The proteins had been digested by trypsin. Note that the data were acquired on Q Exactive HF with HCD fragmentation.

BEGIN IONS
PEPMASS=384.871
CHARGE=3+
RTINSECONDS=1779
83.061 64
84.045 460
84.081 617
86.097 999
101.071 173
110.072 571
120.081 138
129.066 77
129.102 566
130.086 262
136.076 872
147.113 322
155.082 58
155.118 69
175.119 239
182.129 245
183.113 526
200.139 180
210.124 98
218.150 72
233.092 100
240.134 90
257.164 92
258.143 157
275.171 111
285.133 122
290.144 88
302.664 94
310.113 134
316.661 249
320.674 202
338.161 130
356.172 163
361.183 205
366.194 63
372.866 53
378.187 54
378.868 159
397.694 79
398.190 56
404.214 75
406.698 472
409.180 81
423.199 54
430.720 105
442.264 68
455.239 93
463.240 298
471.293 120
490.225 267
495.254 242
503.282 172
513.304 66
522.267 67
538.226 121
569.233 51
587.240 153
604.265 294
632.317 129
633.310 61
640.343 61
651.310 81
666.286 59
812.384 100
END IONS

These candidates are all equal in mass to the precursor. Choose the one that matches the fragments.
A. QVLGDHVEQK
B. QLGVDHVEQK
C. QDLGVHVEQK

Best fit: A

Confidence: very strong, 99%
Peak labels:
- imm. L/I, 86.097
- imm. K-NH3, 84.081
- imm. H, 110.072
- y_1-H2O, 129.102
- y_7(2+), 406.698
- imm. E-H2O, 84.045
- y_1, 147.113
- y_8(2+), 463.240
- y_1-NH3, 130.086
- b_6-H2O(2+), 316.661
- b_5-H2O, 495.254
- y_5(2+), 320.674
- a_2, 200.139
- a_1, 101.071
- y_4, 503.282
- precursor-H2O(3+), 378.868
- y_2-NH3, 258.143
- internal-GDH, 310.113
- b_6-H2O, 632.317
- y_2, 275.171
- b_8-H2O(2+), 430.720
- y_7, 812.384
- b_2-H2O, 210.124
- internal-GDHV, 409.180
- y_7-H2O(2+), 397.694
- y_3, 404.214
- b_7-H2O(2+), 366.194
- y_5, 640.343
- internal-LGDH, 423.199
- y_6(2+), 378.187